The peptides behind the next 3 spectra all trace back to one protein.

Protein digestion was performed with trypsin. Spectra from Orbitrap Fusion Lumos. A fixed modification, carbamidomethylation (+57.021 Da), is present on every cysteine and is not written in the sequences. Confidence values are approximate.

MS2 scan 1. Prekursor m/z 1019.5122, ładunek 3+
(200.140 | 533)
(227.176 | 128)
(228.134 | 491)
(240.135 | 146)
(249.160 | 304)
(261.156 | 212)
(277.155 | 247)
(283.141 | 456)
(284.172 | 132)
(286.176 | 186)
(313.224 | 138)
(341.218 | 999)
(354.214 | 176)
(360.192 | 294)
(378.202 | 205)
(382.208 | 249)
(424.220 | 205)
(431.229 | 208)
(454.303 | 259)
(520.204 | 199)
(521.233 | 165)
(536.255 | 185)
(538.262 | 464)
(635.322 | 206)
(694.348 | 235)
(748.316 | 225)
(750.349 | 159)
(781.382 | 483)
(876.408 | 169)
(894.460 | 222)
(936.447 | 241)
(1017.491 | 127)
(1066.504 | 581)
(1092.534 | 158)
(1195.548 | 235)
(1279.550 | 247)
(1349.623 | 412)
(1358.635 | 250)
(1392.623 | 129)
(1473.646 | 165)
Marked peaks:
ion	m/z
y2	261.156
y3	424.220
y4	538.262
y6	694.348
y7	781.382
y8	894.460
y10	1066.504
y11	1195.548
y12	1358.635
y13	1473.646
b2	228.134
b3	341.218
b4	454.303
y4-NH3	521.233
a2	200.140
a3	313.224
internal LL	227.176
internal QKP	354.214
internal PSGYD	520.204
Rank 1: NLLLLQQKPSGYDIDYEGDISGVNYNK (confident)

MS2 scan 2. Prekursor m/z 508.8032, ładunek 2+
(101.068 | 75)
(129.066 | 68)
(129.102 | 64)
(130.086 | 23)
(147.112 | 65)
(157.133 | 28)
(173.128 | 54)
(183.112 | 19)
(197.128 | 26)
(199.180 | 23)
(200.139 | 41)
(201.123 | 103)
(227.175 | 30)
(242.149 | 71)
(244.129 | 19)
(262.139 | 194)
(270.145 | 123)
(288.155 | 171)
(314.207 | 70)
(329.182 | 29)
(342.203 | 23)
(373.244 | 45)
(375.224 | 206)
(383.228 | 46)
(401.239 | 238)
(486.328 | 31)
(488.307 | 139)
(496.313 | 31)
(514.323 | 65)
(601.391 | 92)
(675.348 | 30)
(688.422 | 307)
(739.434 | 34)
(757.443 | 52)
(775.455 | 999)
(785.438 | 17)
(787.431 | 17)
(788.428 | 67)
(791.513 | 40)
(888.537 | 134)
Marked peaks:
ion	m/z
y1	147.112
y2	262.139
y3	375.224
y4	488.307
y5	601.391
y6	688.422
y7	775.455
y8	888.537
b2	129.066
b3	242.149
b4	329.182
y1-H2O	129.102
y1-NH3	130.086
y2-H2O	244.129
y7-H2O	757.443
internal IS-CO	173.128
internal IS-H2O	183.112
internal LL-CO	199.180
internal IS	201.123
internal LL	227.175
internal ISS-H2O	270.145
internal ISS	288.155
internal SLL	314.207
internal LID	342.203
internal ISSL	401.239
Rank 1: GAISSLLIDK (confident)

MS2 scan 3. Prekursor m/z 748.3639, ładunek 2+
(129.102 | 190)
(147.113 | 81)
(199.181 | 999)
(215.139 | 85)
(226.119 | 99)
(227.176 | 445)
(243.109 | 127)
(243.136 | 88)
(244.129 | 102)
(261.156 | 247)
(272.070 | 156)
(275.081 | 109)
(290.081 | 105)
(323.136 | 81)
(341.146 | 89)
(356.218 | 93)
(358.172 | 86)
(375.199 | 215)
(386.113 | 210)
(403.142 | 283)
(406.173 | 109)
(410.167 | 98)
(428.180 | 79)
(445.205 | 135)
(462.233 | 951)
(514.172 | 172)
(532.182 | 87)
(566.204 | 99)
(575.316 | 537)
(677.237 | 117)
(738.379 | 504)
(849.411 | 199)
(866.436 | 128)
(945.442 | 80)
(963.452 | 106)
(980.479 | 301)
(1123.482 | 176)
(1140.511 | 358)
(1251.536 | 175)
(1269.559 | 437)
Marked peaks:
ion	m/z
y1	147.113
y2	261.156
y3	375.199
y4	462.233
y5	575.316
y6	738.379
y7	866.436
y8	980.479
y9	1140.511
y10	1269.559
b2	227.176
b3	356.218
y1-H2O	129.102
y2-NH3	244.129
y3-NH3	358.172
y4-NH3	445.205
y7-NH3	849.411
y8-NH3	963.452
y9-NH3	1123.482
y10-H2O	1251.536
a2	199.181
internal LE-CO	215.139
internal NQ	243.109
internal LE	243.136
internal EC-H2O	272.070
internal CN	275.081
internal EC	290.081
internal CNQ	403.142
internal NQY	406.173
internal ECNQ	532.182
internal CNQY	566.204
Rank 1: LLECNQYLSNNK (confident)

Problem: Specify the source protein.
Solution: Peptidase M13 N-terminal domain-containing protein (g.13296, A0A1B6H1L4, Cuerna arida).

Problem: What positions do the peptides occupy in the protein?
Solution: GAISSLLIDK (393-402), NLLLLQQKPSGYDIDYEGDISGVNYNK (498-524), LLECNQYLSNNK (596-607).

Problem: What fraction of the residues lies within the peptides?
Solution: 49 of 726 residues covered (7%).